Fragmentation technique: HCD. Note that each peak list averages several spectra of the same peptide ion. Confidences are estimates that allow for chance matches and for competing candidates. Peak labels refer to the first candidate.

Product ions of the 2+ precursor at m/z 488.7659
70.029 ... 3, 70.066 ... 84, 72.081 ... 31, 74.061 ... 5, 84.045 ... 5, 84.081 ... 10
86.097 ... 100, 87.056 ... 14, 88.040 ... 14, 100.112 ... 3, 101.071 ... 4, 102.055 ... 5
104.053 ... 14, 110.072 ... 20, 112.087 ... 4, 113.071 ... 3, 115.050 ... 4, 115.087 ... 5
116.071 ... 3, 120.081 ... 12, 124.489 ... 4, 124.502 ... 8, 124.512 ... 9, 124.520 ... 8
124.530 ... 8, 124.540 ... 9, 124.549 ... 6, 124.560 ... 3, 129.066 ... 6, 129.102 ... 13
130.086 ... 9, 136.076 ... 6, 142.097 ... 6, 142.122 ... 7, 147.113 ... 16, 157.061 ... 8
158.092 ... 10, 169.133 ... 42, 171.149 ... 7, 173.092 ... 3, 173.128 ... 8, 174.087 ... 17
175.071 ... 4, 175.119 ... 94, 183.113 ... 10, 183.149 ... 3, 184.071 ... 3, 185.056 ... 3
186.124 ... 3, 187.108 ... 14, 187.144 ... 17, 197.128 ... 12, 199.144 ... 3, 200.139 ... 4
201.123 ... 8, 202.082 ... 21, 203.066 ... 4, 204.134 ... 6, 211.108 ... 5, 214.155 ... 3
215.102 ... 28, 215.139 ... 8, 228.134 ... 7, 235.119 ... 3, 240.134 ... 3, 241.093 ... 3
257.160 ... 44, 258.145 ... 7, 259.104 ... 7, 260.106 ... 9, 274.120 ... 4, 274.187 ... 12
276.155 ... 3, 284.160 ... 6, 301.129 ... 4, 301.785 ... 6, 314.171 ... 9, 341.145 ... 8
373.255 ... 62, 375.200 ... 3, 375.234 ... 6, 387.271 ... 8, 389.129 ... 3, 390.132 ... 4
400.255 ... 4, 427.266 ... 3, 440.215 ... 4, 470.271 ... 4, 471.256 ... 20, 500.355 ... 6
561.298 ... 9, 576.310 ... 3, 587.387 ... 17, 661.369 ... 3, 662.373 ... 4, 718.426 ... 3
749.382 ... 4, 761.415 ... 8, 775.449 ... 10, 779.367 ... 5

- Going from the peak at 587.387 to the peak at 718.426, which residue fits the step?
  Peak-to-peak difference 131.039; matches methionine (M), residue mass 131.040.

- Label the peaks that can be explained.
  175.119 -> y1; 274.187 -> y2; 387.271 -> y3; 500.355 -> y4; 587.387 -> y5; 718.426 -> y6; 775.449 -> y7; 202.082 -> b2; 259.104 -> b3; 158.092 -> y1-NH3; 257.160 -> y2-NH3; 184.071 -> b2-H2O; 185.056 -> b2-NH3; 241.093 -> b3-H2O; 87.056 -> a1; 174.087 -> a2; 72.081 -> imm(V); 86.097 -> imm(L/I); 104.053 -> imm(M); 112.087 -> imm(R-NH3)

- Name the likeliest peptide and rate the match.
  NSGMSLIVR [almost certain, 99%]